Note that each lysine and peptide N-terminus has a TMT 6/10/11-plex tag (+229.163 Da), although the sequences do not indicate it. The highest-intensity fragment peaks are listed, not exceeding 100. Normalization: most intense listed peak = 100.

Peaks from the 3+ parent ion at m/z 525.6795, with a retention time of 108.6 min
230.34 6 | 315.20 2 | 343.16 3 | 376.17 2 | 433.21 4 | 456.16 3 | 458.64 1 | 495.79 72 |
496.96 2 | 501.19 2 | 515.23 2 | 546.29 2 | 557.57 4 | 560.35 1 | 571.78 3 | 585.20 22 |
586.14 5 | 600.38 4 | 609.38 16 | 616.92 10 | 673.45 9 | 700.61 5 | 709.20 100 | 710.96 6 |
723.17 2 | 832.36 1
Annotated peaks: nothing assigned
Top candidate: unassigned
Measured neutral mass: 1574.017 Da

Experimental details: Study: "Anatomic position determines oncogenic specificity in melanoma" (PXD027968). The sample originates from Homo sapiens. Conditions of this sample: strain: WM3918; material: melanoma cells; genotype: CRKL overexpression; extract: anti-V5 immunoprecipitation; multiplexed groups: V5-tagged CRKL bait (6 replicates) and untagged CRKL control (5 replicates). The digest was prepared with trypsin. Acquired on Orbitrap Fusion Lumos with CID. Expect fragment mass errors of up to 0.5 m/z.